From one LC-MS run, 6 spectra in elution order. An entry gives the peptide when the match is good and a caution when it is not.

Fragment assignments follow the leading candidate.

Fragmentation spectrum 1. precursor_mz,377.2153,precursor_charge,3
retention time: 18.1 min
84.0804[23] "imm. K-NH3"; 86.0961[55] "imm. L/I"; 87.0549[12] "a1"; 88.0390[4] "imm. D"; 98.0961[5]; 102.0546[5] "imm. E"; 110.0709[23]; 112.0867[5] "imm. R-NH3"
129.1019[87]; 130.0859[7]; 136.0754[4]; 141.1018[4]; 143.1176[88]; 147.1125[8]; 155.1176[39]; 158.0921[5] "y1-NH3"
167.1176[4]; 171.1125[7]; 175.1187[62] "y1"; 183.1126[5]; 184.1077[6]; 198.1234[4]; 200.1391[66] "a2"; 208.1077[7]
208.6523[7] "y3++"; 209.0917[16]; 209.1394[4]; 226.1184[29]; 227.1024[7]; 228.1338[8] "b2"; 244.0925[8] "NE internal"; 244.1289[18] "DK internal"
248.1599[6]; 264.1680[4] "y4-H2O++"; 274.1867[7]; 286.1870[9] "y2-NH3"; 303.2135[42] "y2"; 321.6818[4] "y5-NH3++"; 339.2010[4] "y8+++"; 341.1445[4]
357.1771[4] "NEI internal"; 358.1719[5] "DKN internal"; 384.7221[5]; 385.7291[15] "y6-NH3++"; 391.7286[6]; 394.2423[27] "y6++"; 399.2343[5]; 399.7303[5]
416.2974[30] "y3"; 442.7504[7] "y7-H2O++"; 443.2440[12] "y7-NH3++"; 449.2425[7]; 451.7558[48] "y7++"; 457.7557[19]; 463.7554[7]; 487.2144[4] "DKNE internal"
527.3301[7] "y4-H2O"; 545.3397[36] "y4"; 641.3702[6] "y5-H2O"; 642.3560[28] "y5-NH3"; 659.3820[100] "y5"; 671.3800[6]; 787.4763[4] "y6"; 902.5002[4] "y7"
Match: [Carbamidomethyl]-GIDKNEIKR
Confidence: more likely than not, 75%
Runners-up: anything else (less likely, 25%)

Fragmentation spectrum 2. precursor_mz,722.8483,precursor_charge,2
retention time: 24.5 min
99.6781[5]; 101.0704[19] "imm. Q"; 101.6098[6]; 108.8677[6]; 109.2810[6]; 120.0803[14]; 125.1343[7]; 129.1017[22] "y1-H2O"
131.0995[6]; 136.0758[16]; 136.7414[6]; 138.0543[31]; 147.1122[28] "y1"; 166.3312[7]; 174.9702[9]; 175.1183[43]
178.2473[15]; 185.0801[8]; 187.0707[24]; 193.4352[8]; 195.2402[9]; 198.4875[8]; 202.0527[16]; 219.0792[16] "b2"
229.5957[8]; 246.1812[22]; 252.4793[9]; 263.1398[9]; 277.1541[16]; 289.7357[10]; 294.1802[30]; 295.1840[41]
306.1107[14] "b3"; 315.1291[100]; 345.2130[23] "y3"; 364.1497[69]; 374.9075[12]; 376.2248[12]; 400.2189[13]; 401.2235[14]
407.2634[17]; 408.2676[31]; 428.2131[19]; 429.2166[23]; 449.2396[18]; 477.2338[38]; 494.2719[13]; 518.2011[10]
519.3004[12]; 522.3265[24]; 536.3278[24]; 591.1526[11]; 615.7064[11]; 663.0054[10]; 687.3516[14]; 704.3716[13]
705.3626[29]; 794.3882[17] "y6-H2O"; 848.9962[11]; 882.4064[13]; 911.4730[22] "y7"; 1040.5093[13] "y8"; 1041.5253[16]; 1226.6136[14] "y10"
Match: AM[Oxidation]SVEVW[Oxidation]HQPTK
Confidence: less likely, 35%
Runners-up: AM[Oxidation]SVEVWH[Oxidation]QPTK (less likely, 5%); anything else (about even, 60%)
The peaks do not settle the modification site.

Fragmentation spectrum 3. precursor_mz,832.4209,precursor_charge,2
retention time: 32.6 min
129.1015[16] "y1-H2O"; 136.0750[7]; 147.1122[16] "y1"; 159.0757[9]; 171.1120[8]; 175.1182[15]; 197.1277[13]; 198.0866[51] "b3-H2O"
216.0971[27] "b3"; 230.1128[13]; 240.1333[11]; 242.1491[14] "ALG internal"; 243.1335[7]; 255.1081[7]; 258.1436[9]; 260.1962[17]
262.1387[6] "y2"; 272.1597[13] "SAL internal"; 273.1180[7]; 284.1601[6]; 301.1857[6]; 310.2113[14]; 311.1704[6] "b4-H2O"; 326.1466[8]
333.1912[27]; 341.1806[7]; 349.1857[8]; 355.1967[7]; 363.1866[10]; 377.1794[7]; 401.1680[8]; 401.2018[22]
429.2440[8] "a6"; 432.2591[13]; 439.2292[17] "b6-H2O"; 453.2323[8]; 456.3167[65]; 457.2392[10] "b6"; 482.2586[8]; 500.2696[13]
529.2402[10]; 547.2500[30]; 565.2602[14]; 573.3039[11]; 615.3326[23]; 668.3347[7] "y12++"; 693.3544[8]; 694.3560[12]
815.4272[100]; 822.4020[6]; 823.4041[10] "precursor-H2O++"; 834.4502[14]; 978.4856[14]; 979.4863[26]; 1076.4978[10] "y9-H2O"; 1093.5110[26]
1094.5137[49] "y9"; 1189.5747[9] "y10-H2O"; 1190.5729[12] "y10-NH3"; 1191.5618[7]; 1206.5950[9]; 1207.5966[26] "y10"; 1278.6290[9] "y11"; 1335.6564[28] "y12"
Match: GSALGALNGVEKW[Dioxidation]SDK
Confidence: less likely, 35%
Runners-up: anything else (more likely than not, 65%)

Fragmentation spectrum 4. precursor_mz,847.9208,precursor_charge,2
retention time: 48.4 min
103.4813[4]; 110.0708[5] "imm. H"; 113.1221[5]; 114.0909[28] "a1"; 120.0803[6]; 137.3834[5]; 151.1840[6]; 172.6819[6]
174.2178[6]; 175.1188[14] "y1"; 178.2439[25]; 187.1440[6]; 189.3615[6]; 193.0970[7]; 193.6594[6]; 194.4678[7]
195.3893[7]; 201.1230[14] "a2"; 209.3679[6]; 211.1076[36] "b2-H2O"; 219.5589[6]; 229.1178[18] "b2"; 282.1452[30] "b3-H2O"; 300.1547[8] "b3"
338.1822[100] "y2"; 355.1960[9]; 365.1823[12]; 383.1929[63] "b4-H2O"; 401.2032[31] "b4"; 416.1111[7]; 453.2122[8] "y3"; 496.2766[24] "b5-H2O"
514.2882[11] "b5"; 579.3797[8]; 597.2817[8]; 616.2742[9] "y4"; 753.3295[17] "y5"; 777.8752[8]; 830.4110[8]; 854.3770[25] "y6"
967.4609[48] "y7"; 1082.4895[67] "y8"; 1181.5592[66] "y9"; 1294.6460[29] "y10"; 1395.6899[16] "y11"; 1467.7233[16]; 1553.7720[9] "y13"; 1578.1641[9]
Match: [Acetyl]-VSATLVDLTHYDYR
Confidence: highly likely, 90%
Mass error: -2.4 ppm
Bonds covered: 13 of 13
Order taken from the database: none

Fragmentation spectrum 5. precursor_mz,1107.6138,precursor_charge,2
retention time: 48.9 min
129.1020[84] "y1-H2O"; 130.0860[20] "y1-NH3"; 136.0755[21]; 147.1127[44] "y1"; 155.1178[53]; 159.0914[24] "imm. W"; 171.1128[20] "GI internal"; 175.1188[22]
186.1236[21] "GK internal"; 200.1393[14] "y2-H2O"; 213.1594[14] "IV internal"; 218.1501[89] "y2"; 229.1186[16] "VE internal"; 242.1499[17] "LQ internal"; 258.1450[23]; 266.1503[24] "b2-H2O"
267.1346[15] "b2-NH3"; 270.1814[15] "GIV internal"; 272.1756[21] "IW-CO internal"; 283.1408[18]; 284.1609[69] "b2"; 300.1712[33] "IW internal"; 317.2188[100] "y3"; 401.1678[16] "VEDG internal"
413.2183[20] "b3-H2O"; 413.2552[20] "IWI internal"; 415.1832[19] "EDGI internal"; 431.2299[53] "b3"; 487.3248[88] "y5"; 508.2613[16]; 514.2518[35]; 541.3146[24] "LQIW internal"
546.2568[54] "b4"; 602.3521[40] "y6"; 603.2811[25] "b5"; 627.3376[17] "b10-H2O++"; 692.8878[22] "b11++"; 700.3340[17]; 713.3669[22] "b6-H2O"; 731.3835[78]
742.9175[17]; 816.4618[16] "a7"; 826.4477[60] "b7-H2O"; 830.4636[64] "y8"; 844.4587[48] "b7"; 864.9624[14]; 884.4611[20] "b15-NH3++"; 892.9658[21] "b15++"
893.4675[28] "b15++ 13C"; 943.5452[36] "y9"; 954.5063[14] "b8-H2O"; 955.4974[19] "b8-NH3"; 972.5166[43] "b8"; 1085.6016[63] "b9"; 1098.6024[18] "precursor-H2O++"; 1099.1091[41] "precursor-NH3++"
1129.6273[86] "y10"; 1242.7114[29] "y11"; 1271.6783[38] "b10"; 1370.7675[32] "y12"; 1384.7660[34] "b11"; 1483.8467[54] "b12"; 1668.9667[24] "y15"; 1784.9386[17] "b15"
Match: [Delta:H(2)C(2)]-EKFDGKLQIWIVEDGIVAK
Confidence: highly likely, 90%
Mass error: +1.6 ppm
Bonds covered: 16 of 18
Order taken from the database: E1-K2, K6-L7

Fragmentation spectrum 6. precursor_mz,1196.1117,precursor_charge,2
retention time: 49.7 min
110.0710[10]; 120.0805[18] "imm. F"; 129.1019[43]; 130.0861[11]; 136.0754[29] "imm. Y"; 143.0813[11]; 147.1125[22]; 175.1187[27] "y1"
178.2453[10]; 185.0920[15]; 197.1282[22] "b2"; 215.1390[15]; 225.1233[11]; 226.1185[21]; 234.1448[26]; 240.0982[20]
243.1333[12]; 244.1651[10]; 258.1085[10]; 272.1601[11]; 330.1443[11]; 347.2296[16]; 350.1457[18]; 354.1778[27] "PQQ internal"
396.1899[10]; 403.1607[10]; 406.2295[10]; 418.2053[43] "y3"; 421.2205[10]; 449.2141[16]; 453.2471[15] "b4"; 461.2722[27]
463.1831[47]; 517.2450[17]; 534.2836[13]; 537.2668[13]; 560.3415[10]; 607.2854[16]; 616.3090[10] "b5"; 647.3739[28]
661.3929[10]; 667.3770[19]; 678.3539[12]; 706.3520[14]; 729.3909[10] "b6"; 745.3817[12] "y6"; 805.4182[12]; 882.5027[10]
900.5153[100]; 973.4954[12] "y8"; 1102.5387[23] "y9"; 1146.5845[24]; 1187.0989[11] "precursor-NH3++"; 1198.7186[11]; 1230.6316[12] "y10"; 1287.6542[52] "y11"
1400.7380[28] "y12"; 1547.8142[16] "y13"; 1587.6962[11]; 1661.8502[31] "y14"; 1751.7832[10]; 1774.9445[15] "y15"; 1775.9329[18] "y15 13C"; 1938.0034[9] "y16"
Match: VPQQYINFIGKEVEVLDQDR via the M+1 peak
Confidence: about even, 50%
Runners-up: VPQQYIN[Deamidated]FIGKEVEVLDQDR (about even, 40%)
The 1 Da shift has two readings: isotope or deamidation.
Protein match: Ribosome maturation factor RimP (rimP, A0A1P8JI67)

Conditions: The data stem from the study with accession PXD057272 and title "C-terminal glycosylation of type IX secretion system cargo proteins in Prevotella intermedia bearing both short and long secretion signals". The sample is from Prevotella intermedia ATCC 25611 = DSM 20706. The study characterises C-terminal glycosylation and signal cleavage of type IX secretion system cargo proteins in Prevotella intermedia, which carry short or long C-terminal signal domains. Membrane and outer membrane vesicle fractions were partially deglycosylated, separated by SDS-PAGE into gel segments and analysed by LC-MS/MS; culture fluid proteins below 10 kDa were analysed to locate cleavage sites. Sample conditions: strain: ATCC 25611; medium: brain-heart infusion and tryptic soy broth with hemin, vitamin K and cysteine; time: 24 h growth. The sample was digested using trypsin. Run on Orbitrap Fusion Lumos.